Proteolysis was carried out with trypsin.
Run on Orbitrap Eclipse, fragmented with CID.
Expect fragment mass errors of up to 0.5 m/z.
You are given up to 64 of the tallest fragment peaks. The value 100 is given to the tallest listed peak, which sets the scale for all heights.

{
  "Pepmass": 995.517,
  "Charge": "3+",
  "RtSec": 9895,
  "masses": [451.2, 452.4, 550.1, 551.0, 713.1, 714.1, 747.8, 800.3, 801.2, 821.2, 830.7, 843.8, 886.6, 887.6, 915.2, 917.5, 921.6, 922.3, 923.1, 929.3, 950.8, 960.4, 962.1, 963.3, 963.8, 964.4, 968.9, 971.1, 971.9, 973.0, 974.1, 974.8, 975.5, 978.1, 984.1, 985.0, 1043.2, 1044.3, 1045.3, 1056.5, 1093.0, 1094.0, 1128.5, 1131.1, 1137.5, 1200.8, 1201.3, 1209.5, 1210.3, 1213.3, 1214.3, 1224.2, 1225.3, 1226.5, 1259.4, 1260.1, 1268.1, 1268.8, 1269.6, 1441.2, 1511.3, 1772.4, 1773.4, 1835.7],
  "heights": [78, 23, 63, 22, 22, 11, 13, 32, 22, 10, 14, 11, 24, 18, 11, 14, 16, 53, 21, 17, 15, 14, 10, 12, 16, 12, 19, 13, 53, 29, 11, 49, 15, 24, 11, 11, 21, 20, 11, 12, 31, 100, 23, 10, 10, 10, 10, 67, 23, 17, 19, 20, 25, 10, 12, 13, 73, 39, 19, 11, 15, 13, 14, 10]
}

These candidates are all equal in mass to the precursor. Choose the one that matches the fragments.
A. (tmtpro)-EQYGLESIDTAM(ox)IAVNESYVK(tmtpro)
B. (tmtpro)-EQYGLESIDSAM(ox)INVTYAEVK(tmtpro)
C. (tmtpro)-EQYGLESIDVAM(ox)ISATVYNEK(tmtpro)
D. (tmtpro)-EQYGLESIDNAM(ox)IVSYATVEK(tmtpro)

The answer is (tmtpro)-EQYGLESIDTAM(ox)IAVNESYVK(tmtpro), option A. Number of matched b and y ions: 10 for A, 4 for B, 4 for C and 5 for D.

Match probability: 99%
What each peak is:
451.2: y1 +K(tmtpro)
550.1: y2 +V
713.1: y3 +Y
800.3: y4 +S
929.3: y5 +E
1043.2: y6 +N
1213.3: y8 +AV
1224.2: b8
1511.3: b11 +DTA
886.6: b13^2 +M(ox)I
922.3: b14^2 +A
971.1: b15^2 +V
1093.0: b17^2 +NE
1268.1: b20^2 +SYV
551.0: y2 M+1
714.1: y3 M+1